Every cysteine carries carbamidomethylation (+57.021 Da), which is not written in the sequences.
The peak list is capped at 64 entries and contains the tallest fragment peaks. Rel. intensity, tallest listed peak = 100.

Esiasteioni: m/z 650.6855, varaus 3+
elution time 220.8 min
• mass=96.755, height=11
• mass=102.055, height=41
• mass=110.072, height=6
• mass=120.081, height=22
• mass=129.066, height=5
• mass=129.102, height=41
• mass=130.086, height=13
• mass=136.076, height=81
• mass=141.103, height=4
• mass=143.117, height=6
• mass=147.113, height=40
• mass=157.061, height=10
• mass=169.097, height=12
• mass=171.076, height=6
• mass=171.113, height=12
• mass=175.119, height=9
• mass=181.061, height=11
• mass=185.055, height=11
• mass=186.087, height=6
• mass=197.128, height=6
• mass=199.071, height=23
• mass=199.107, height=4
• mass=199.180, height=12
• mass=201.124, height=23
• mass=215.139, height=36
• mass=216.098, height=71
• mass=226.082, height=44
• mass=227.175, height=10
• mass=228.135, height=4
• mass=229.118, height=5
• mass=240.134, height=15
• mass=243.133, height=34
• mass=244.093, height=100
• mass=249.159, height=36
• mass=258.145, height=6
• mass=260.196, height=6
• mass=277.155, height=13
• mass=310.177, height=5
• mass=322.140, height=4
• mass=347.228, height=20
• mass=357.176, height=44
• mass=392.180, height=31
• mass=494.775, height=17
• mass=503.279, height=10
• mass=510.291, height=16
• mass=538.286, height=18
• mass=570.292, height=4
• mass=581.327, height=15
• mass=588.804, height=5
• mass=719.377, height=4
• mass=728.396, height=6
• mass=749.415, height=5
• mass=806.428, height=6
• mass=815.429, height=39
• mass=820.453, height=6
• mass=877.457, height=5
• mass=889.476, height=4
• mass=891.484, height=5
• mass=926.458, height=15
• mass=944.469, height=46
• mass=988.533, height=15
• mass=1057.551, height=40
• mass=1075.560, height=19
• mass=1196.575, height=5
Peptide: LYDILGVTPTASDSELKK
Certainty: highly likely
Modified residues: none
Formula: C87H144N20O30
Monoisotopic mass: 1949.0357 Da
Error: -0.5 ppm
Matched intensity: 34%
Cleavages seen: 7 of 17
Residues whose order the peaks leave open: L1-Y2, I4-V7, P9-T10, S12-K17
Assignments: 147.113 = y1 | 806.428 = y7 | 877.457 = y8 | 1075.560 = y10 | 538.286 = y10^2 | 588.804 = y11^2 | 277.155 = b2 | 392.180 = b3 | 129.102 = y1-H2O | 130.086 = y1-NH3 | 1057.551 = y10-H2O | 249.159 = a2 | 240.134 = internal-GVT-H2O | 258.145 = internal-GVT | 102.055 = imm(E) | 136.076 = imm(Y)
Probably mixed in: NELESFAYSLK (2+), giving 244.093 = b2 | 260.196 = y2 | 347.228 = y3 | 357.176 = b3 | 510.291 = y4 | 581.327 = y5 | 728.396 = y6 | 815.429 = y7 | 944.469 = y8

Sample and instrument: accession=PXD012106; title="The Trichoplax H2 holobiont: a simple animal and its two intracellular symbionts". The sample under study is from Trichoplax sp. H2. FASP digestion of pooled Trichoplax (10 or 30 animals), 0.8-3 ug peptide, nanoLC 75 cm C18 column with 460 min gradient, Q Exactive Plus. The sample: material: whole animals. Cleavage enzyme: trypsin. Ions fragmented via HCD.